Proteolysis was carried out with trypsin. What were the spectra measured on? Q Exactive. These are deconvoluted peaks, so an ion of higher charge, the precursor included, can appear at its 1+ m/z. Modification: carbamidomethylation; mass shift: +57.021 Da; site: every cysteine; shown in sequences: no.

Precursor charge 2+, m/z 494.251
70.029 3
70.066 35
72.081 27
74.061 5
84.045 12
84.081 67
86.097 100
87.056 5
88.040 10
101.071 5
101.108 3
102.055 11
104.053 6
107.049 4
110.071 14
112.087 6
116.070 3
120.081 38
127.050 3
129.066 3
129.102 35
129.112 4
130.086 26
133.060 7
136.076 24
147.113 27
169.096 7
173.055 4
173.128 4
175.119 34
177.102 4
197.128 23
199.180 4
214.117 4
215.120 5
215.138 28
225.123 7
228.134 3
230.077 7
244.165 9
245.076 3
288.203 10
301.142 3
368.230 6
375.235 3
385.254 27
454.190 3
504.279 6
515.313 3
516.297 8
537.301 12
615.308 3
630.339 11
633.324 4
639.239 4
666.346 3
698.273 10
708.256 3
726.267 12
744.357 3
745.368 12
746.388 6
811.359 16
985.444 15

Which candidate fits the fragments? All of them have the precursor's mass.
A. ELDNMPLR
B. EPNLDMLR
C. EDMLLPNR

ELDNMPLR, listed as A.

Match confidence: 99%
Matched peaks: 70.07 imm P, 84.05 imm E-H2O, 86.10 imm L/I, 87.06 imm N, 88.04 imm D, 102.06 a1+, 104.05 imm M, 112.09 imm R-NH3, 129.11 imm R, 175.12 y1+, 215.14 a2+, 225.12 b2-H2O+, 288.20 y2+, 368.23 y3-NH3+, 385.25 y3+, 454.19 b4-H2O+, 516.30 y4+, 630.34 y5+, 745.37 y6+